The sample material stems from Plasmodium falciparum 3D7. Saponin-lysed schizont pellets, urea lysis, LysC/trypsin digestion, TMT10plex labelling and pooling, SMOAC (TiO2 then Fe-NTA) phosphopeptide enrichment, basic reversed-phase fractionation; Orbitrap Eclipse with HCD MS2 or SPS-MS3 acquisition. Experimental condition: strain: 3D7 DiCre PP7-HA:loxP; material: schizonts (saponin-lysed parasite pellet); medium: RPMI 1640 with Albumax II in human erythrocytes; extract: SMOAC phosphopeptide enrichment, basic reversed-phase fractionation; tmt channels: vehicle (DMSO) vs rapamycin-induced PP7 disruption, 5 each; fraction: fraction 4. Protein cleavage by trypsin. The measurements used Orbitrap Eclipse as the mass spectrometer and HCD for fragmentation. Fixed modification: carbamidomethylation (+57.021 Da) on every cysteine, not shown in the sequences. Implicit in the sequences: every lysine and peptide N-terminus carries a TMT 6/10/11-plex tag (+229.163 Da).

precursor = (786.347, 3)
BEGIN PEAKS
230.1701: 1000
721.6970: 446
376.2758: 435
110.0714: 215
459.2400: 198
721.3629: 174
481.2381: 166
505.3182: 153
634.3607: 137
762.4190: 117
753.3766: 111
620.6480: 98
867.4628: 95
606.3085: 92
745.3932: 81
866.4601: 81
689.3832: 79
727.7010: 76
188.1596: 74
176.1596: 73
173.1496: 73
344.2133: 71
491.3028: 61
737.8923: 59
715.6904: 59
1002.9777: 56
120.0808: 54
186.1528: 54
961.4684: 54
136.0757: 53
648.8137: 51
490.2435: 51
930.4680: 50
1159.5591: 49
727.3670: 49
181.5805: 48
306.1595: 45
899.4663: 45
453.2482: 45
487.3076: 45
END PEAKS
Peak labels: 230.1701 cleaved tag, 376.2758 y1, 110.0714 Imm-H, 459.2400 b2, 753.3766 b4, 606.3085 b3, 866.4601 b5, 344.2133 b1, 491.3028 y2, 120.0808 Imm-F, 453.2482 y5++
Putative peptide: NDFFLHS[Phospho]S[Phospho]DEERDK
Estimated probability: 0.99
Could also be: none found
Modified residues: phosphorylation on S7 and phosphorylation on S8 | Calculated mass: 2356.0180 Da | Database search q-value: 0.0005 | From protein: Sentrin-specific protease 1 (PF3D7_1233900, Q8I583) | Species: Plasmodium falciparum | Order not fixed by the main ion series: H6-D9, E10-R12